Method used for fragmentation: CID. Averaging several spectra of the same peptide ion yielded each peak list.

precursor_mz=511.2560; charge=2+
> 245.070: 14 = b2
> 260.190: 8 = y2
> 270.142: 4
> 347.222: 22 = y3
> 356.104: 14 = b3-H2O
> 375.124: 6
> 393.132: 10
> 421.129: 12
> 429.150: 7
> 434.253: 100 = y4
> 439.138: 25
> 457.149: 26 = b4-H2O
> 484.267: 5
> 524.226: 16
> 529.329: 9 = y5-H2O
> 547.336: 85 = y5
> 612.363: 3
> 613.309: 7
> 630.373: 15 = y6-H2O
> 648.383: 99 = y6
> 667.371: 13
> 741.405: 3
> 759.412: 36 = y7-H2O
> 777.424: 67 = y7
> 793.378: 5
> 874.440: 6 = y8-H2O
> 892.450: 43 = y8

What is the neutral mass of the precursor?
Multiplying (m/z − 1.00728) by 2 gives a neutral mass of 1020.497 Da.

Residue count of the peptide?
9 residues in total.

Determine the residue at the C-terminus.
Lysine, written K.

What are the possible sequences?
{"EDETLSSIK": "99%"}

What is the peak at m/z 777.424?
m/z 777.424 is labelled y7, which refers to the last 7 residues (ETLSSIK), charge 1+.

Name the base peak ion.
mz=434.253; ion=y4; description=the last 4 residues (SSIK), charge 1+